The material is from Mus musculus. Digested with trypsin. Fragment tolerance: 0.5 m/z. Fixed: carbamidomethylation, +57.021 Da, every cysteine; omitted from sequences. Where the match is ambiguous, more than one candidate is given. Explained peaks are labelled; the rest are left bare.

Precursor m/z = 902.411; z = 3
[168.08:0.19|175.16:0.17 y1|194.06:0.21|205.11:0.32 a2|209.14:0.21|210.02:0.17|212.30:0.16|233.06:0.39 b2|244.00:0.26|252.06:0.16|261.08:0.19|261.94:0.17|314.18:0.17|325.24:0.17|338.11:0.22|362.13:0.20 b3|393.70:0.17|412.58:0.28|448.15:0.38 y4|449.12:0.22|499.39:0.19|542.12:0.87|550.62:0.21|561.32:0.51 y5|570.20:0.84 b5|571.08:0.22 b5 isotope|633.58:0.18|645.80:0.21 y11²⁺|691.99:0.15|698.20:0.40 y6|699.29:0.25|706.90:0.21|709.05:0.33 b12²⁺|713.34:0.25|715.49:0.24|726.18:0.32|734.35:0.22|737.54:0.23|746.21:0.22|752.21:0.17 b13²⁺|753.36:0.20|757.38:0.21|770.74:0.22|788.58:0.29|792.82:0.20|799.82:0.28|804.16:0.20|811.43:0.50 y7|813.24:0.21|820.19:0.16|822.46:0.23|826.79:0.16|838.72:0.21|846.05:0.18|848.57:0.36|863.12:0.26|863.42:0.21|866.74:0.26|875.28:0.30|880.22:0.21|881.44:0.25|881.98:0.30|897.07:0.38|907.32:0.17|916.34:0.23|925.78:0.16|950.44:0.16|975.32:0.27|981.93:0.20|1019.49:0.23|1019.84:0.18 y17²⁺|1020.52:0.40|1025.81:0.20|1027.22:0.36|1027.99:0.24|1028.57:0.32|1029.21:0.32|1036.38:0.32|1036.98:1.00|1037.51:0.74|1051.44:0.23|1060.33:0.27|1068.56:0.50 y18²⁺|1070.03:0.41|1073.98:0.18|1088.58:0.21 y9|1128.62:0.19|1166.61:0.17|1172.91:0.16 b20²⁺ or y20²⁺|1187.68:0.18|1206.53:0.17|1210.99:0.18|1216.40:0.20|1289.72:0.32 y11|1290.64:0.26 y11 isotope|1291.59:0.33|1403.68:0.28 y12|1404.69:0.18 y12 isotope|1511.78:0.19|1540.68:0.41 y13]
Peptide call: TMEAHPYSTM(+15.99)HNSNNYLHLSVSR
Confidence in the match: confident
PTMs: oxidation on M10
Cleavages seen: 14 of 22
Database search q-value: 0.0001
From protein: Complement C3 (C3, P01027)